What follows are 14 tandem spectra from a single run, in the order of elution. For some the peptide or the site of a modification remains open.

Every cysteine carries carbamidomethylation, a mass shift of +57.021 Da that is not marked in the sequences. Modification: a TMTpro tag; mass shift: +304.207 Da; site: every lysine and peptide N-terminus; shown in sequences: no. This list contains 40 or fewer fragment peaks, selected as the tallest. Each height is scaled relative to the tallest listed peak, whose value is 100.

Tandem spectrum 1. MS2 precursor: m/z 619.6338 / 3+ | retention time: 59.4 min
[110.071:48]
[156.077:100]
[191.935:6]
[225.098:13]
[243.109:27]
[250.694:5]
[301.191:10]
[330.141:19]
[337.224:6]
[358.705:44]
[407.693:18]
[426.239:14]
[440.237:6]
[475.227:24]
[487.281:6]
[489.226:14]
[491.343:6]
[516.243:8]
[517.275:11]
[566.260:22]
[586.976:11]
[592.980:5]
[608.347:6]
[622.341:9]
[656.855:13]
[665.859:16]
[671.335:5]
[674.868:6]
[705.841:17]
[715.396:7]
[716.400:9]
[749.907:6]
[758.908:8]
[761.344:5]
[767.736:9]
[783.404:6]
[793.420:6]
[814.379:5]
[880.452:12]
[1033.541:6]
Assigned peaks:
ion	m/z
y1 +H	156.077
y2 +S	243.109
y3 +S	330.141
y5 +SV	516.243
y8 +GPL	783.404
y9 +P	880.452
b4	814.379
b4 2+	407.693
b5 2+ +Y	489.226
b7 2+ +PG	566.260
b9 2+ +PL	671.335
y2-H2O	225.098
b3-H3PO4 2+	301.191
b4-H3PO4	716.400
b4-H3PO4 2+	358.705
b5-H3PO4 2+	440.237
b7-H3PO4	1033.541
b7-H3PO4 2+	517.275
b9-H3PO4 2+	622.341
b10-H3PO4 2+	665.859
b10-H2O 2+	705.841
b11-H3PO4 2+	715.396
b12-H3PO4 2+	758.908
precursor-H3PO4 3+	586.976
imm(H)	110.071
Proposed peptide: RAS(+79.97)DYPGPLSVSSH (prob. 99%)
Modifications: phosphorylation on S3
Formula: C71[13C]7H123N20[15N]2O28P
Explained intensity: 78%
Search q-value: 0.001
From protein: Family with sequence similarity 171, member A1 (Fam171a1, A2ATK9)

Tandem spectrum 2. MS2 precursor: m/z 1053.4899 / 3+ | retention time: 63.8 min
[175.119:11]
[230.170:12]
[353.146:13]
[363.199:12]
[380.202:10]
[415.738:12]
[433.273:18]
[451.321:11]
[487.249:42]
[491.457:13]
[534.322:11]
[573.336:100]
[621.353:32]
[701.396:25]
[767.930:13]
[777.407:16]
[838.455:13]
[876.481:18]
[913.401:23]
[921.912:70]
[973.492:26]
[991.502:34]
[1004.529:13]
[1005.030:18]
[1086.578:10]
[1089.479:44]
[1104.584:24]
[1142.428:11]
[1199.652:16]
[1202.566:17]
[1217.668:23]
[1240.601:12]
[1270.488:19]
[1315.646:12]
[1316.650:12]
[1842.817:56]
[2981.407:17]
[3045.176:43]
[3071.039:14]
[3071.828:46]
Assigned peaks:
ion	m/z
y1 +R	175.119
y3 +TS	363.199
y5 +PL	573.336
y6 +Q	701.396
y7 +H	838.455
y11	1240.601
y17	1842.817
y17 2+	921.912
b1 +Q	433.273
b2 +T	534.322
b3 +S	621.353
b7	1089.479
b8 +I	1202.566
b9 +I	1315.646
y17-NH3 2+	913.401
b5-H3PO4	777.407
b6-H3PO4	876.481
b7-H3PO4	991.502
b8-H3PO4	1104.584
b9-H3PO4	1217.668
b9 13C	1316.650
Proposed peptide: QTSSS(+79.97)VDIIPGSCNSSNNSHQPLTSR at M+1 (prob. 50%); QTSS(+79.97)SVDIIPGSCNSSNNSHQPLTSR at M+1 (prob. 45%)
These differ only in where the modification sits.
From protein: Metabotropic glycine receptor (Gpr158, Q8C419)

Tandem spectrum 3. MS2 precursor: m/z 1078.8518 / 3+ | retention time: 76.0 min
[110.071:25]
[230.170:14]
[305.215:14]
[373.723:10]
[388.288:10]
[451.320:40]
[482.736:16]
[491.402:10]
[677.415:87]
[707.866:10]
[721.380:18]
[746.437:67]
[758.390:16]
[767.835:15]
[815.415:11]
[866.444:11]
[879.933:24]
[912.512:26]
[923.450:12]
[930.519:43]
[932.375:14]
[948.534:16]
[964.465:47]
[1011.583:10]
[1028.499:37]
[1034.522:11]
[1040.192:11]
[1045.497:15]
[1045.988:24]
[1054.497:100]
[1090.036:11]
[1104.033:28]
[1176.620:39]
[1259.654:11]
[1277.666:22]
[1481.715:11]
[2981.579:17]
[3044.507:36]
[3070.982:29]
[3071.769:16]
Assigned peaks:
ion	m/z
y1 +K	451.320
y3 +PE	677.415
y6 +PSS(+79.97)	1028.499
b4	721.380
b6 +QD	964.465
b8 +LV	1176.620
b9 +T	1277.666
b10 2+ +H	707.866
b11 2+ +T	758.390
b12 2+ +N	815.415
b13 2+ +E	879.933
b14 2+ +S	923.450
b16 2+ +FD	1054.497
b17 2+ +V	1104.033
y4-H3PO4	746.437
y4-H3PO4 2+	373.723
y6-H3PO4	930.519
b9-H2O	1259.654
b16-H2O 2+	1045.497
b16-NH3 2+	1045.988
imm(H)	110.071
whole tag	305.215
Proposed peptide: SNSQQDLVTHTNESFDVPSS(+79.97)PEK (prob. 99%)
Modifications: phosphorylation on S20
Formula: C122[13C]14H215N32[15N]4O52P
Explained intensity: 71%
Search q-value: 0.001
From protein: Tyrosine-protein phosphatase non-receptor type 4 (Ptpn4, Q9WU22)

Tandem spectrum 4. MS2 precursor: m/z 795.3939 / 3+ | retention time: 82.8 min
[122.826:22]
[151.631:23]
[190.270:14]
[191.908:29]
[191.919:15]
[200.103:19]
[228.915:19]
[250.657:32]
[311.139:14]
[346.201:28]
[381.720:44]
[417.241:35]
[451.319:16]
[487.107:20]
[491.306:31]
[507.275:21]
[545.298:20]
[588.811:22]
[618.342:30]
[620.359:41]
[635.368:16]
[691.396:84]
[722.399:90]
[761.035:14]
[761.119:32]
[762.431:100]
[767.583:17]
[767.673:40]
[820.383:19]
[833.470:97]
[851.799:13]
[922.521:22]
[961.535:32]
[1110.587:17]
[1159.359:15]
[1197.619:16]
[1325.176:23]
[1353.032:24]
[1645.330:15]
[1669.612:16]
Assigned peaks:
ion	m/z
y1 +K	451.319
b2 +SD	507.275
b3 +I	620.359
b4 +A	691.396
b5 +A	762.431
b6 +A	833.470
b7 +Q	961.535
y3-H2O	635.368
y4-H2O	722.399
y6-H3PO4	922.521
y8-H3PO4	1110.587
y9-H3PO4	1197.619
internal AQ	200.103
Proposed peptide: SDIAAAQQSGMS(+79.97)LSN(+0.98)SK (prob. 90%)
Modifications: phosphorylation on S12 and deamidation on N15
Formula: C83[13C]14H165N22[15N]4O38PS
Explained intensity: 48%
From protein: Septin 8 (Septin8, B1AQZ0)

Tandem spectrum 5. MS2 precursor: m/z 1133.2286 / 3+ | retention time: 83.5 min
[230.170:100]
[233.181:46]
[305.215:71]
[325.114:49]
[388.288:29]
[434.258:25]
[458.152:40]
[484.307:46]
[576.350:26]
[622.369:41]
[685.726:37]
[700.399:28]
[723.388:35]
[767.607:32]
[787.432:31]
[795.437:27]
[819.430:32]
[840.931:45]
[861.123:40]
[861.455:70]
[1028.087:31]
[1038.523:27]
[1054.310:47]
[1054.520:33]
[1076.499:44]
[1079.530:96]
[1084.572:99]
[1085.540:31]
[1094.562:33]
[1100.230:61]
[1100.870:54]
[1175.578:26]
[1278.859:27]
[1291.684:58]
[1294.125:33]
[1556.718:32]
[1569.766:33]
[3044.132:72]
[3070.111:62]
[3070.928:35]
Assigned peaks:
ion	m/z
y6	700.399
y7 +S	787.432
y9 +CE	1076.499
y10 +V	1175.578
whole tag	305.215
Proposed peptide: SVKEDT(+79.97)LSTGAEENAVCESPVETVR at M+2 (prob. 25%); SVKEDTLS(+79.97)TGAEENAVCESPVETVR at M+2 (prob. 15%); S(+79.97)VKEDTLSTGAEENAVCESPVETVR at M+2 (prob. 15%); SVKEDTLST(+79.97)GAEENAVCESPVETVR at M+2 (prob. 5%)
These differ only in where the modification sits.

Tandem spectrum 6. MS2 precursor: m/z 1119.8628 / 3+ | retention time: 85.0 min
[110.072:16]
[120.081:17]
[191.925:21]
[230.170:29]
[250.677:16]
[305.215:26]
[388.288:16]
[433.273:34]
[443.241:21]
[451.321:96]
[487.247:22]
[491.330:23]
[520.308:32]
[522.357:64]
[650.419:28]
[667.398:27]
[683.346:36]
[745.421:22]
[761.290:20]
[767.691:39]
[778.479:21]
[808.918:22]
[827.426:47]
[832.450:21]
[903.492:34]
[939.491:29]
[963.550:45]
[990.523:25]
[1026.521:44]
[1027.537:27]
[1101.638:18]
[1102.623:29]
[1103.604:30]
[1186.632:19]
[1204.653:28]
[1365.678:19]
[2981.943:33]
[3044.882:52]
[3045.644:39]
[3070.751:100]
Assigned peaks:
ion	m/z
y1 +K	451.321
y2 +A	522.357
y3 +Q	650.419
y5 +CQ(+0.98)	939.491
y6 +S	1026.521
y10	1365.678
y10 2+	683.346
b1 +Q	433.273
b2 +S	520.308
b4 +PQ	745.421
b5 +S	832.450
b6 +A	903.492
b7 +S	990.523
b8 +L	1103.604
b9 +T	1204.653
b9-H2O	1186.632
imm(F)	120.081
whole tag	305.215
Proposed peptide: QSPQSASLTFGEGT(+79.97)ESPGGQSCQ(+0.98)QAK at M+1 (prob. 85%)
Modifications: phosphorylation on T14 and deamidation on Q23
Formula: C124[13C]14H221N34[15N]4O54PS
Explained intensity: 47%
From protein: FERM, ARHGEF and pleckstrin domain-containing protein 1 (Farp1, F8VPU2)

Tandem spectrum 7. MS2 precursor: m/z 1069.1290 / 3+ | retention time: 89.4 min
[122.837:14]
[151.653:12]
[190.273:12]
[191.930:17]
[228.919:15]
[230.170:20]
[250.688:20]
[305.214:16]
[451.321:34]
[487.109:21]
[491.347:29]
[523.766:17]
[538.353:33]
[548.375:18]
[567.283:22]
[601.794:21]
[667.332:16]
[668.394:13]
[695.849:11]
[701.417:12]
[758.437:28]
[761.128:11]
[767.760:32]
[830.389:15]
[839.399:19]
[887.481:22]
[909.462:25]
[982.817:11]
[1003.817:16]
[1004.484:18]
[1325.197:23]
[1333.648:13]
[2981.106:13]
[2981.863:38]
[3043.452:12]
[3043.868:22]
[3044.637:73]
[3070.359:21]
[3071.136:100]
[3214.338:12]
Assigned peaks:
ion	m/z
y1 +K	451.321
y2 +S	538.353
y3 +Y	701.417
y4 +G	758.437
y5 +E	887.481
b3 +SYI	668.394
b6-H3PO4	909.462
b7-H3PO4 2+	523.766
whole tag	305.214
Proposed peptide: SYIGS(+79.97)N(+0.98)HS(+79.97)SLGSMSPSNM(+15.99)EGYSK (prob. 80%)

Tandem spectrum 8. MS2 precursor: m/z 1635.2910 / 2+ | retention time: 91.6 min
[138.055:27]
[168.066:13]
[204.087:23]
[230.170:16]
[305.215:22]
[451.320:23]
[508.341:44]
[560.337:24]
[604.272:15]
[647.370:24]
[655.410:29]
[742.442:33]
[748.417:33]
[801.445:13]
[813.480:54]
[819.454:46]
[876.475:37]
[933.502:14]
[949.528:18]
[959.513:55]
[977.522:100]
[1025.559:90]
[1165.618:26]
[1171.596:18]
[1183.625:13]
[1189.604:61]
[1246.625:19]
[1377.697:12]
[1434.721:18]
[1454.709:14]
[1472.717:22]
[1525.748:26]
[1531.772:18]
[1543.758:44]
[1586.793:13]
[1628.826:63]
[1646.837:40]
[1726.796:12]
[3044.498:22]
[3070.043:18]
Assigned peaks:
ion	m/z
y1 +K	451.320
y2 +G	508.341
y3 +F	655.410
y4 +S	742.442
y5 +A	813.480
y7 +PD	1025.559
y14	1726.796
b3 +PGT	560.337
b4 +S	647.370
b5 +T	748.417
b6 +A	819.454
b7 +G	876.475
b8 +T	977.522
b10 +PD	1189.604
b11 +G	1246.625
b13 +PE	1472.717
b14 +A	1543.758
y9-H3PO4	1165.618
y11-H3PO4	1377.697
y12-H3PO4	1434.721
y13-H3PO4	1531.772
y14-H3PO4	1628.826
b6-H2O	801.445
b8-H2O	959.513
b10-H2O	1171.596
b13-H2O	1454.709
b14-H2O	1525.748
a8	949.528
whole tag	305.215
Proposed peptide: PGTSTAGTPDGPEAPPGPDAS(+79.97)PDASFGK (prob. 99%)
Modifications: phosphorylation on S21
Formula: C126[13C]14H216N31[15N]4O52P
Explained intensity: 82%
From protein: Membrane-associated phosphatidylinositol transfer protein 1 (Pitpnm1, O35954)

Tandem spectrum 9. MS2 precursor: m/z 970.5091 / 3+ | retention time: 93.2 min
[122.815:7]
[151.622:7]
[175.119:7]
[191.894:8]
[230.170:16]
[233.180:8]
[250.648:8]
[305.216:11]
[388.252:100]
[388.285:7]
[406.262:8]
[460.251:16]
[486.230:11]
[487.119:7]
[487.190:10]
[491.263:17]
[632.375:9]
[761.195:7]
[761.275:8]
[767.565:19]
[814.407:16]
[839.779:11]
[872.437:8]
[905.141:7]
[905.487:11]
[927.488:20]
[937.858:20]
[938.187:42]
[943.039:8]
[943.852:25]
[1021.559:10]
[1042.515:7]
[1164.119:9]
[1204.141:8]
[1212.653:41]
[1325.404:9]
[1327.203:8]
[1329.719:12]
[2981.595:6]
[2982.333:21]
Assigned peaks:
ion	m/z
y1 +R	175.119
y4 +PTS	460.251
y7 +PQE	814.407
y8 +L	927.488
y9 +D	1042.515
y15 2+	1021.559
y18 2+ +PST	1164.119
y19 2+ +P	1212.653
b1 +T(+79.97)	486.230
y19-NH3 2+	1204.141
b12-H3PO4 2+	943.039
precursor-H3PO4 3+	937.858
whole tag	305.216
precursor-H3PO4 3+ 13C	938.187
Proposed peptide: T(+79.97)PPSTPVKLEEDLPQEPTSR (prob. 80%); TPPST(+79.97)PVKLEEDLPQEPTSR (prob. 5%)
These differ only in where the modification sits.
From protein: Alpha-adducin (Add1, Q9QYC0)

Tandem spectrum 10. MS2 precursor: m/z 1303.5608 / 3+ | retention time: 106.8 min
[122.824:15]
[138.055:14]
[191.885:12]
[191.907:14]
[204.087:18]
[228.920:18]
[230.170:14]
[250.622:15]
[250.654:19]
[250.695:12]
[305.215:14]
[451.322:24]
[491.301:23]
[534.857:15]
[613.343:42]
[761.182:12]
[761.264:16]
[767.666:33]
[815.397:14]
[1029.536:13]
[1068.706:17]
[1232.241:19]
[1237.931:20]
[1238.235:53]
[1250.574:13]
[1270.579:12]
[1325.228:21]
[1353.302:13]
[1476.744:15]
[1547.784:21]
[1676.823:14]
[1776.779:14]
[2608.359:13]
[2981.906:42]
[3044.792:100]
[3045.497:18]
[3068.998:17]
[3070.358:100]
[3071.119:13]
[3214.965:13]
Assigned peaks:
ion	m/z
y6	613.343
y8 +SD	815.397
y10 +TL	1029.536
y14	1476.744
y15 +A	1547.784
y16 +E	1676.823
whole tag	305.215
Proposed peptide: S(+79.97)LCS(+79.97)EDHDGYYTTTHEAGNLYTLSDGLGNPR at M+1 (prob. 15%); S(+79.97)LCSEDHDGYYTT(+79.97)THEAGNLYTLSDGLGNPR at M+1 (prob. 10%); S(+79.97)LCSEDHDGYYTTT(+79.97)HEAGNLYTLSDGLGNPR at M+1 (prob. 5%); S(+79.97)LCSEDHDGYYT(+79.97)TTHEAGNLYTLSDGLGNPR at M+1 (prob. 5%)
These differ only in where the modification sits.

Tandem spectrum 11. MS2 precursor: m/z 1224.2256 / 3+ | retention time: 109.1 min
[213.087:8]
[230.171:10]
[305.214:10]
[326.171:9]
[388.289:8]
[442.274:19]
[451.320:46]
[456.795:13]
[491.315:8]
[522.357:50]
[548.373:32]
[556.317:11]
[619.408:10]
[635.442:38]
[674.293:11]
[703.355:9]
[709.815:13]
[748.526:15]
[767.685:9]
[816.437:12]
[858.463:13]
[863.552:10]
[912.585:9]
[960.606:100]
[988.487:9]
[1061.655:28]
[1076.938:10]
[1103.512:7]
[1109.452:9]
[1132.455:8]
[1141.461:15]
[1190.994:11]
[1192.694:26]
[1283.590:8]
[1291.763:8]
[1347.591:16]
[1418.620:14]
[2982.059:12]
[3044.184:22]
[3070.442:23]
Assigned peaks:
ion	m/z
y1 +K	451.320
y2 +A	522.357
y3 +L	635.442
y4 +I	748.526
y5 +D	863.552
y6 +P	960.606
y7 +T	1061.655
y8 +M	1192.694
y9 +V	1291.763
b1 +H	442.274
b2 +N	556.317
b3 +M(+15.99)	703.355
b4 +I	816.437
b6 +GD	988.487
b7 +D	1103.512
b9 +ED	1347.591
b9 2+	674.293
b10 +A	1418.620
b10 2+	709.815
b9-CH4SO	1283.590
b17-H3PO4 2+	1076.938
b18-H3PO4 2+	1141.461
b19-H3PO4 2+	1190.994
internal PD	213.087
internal PDI	326.171
whole tag	305.214
Proposed peptide: HNM(+15.99)IGDDEDAYS(+79.97)DSEGNEVMTPDILAK (prob. 50%); HNM(+15.99)IGDDEDAYSDS(+79.97)EGNEVMTPDILAK (prob. 50%)
These differ only in where the modification sits.

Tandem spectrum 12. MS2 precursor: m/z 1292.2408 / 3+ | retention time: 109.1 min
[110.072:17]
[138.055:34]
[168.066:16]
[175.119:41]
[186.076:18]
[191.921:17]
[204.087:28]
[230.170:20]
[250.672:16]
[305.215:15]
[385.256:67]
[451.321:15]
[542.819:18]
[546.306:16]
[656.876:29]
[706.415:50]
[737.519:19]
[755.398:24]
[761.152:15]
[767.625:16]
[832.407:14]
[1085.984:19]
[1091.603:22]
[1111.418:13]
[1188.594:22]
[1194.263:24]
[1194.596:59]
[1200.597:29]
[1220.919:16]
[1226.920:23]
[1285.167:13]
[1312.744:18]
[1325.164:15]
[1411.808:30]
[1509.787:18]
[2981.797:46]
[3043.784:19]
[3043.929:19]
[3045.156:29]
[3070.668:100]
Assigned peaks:
ion	m/z
y1 +R	175.119
y3 +PL	385.256
b1 +K	737.519
b7	1509.787
b7 2+	755.398
y10-H3PO4	1111.418
b4-H3PO4 2+	542.819
b6-H3PO4	1312.744
b6-H3PO4 2+	656.876
b7-H3PO4	1411.808
b7-H3PO4 2+	706.415
b16-NH3 2+	1188.594
imm(H)	110.072
whole tag	305.215
Proposed peptide: KYS(+79.97)DVEVPASVTGHSFASDGDS(+79.97)GTCS(+79.97)PLR (prob. 55%); KYS(+79.97)DVEVPASVTGHSFASDGDSGT(+79.97)CS(+79.97)PLR (prob. 25%)
These differ only in where the modification sits.

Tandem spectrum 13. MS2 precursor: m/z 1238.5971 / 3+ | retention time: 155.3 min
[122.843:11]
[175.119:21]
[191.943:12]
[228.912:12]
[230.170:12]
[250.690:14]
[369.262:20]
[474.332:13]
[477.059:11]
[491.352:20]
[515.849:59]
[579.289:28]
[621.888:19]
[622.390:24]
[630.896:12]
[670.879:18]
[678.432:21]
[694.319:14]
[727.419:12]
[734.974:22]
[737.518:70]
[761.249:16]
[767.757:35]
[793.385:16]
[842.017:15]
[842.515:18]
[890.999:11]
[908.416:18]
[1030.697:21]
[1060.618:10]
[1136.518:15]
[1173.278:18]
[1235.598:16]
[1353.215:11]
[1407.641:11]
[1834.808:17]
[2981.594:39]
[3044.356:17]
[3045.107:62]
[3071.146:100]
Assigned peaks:
ion	m/z
y1 +R	175.119
y5	579.289
y6 +D	694.319
y7 +V	793.385
y8 +D	908.416
y10 +DL	1136.518
y11 +V	1235.598
y13 +GD	1407.641
y17	1834.808
b1 +K	737.518
b1 2+	369.262
b3 2+ +PI	474.332
b6 2+ +T(+79.97)PD	670.879
b7 2+ +L	727.419
b4-H3PO4	1030.697
b4-H3PO4 2+	515.849
b6-H3PO4 2+	621.888
b7-H3PO4 2+	678.432
b8-H3PO4 2+	734.974
b10-H3PO4 2+	890.999
b6-H3PO4 2+ 13C	622.390
Proposed peptide: KPIT(+79.97)PDLLMT(+79.97)PSDQGDVDLDVDFAADR at M+1 (prob. 99%)
Modifications: phosphorylation on T4 and phosphorylation on T10
Formula: C143[13C]14H254N34[15N]4O58P2S
Explained intensity: 51%
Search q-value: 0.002
From protein: Sodium-dependent proline transporter (Slc6a7, Q6PGE7)

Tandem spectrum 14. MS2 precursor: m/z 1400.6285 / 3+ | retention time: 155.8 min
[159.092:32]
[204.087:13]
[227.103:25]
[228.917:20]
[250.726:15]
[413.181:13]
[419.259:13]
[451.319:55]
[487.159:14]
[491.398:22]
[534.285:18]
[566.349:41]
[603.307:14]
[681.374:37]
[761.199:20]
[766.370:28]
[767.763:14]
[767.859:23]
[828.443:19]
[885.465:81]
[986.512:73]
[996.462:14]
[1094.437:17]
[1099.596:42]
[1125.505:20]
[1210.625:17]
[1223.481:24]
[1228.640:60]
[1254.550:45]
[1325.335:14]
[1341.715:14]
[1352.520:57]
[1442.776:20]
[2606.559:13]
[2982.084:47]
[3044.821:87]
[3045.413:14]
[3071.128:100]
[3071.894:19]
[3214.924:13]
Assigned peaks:
ion	m/z
y1 +K	451.319
y2 +D	566.349
y3 +D	681.374
y4 +F	828.443
y5 +G	885.465
y6 +T	986.512
y7 +L	1099.596
y8 +E	1228.640
y9 +I	1341.715
y10 +T	1442.776
b1 +N	419.259
b2 +D	534.285
b6	1094.437
b7 +E	1223.481
b8 +E	1352.520
y8-H2O	1210.625
b3-H3PO4	603.307
b4-H3PO4	766.370
b6-H3PO4	996.462
b7-H3PO4	1125.505
b8-H3PO4	1254.550
internal EP	227.103
internal PEW	413.181
imm(W)	159.092
Proposed peptide: NDS(+79.97)YTEEEPEWFSAGPTSQSETIELTGFDDK at M+2 (prob. 80%); NDS(+79.97)YTEEEPEWFSAGPTSQ(+0.98)SETIELTGFDDK at M+1 (prob. 15%)
A deamidated peptide is hard to tell from a heavier isotope of the unmodified one.
From protein: Eukaryotic translation initiation factor 4E transporter (Eif4enif1, Q9EST3)

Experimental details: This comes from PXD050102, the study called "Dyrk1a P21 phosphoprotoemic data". The sample was prepared from Mus musculus. Sample details: material: whole brain; time: postnatal day 21; extract: phosphopeptide immunoaffinity enrichment. The peptides come from proteins digested with trypsin. Which instrument and fragmentation? Orbitrap Fusion and HCD.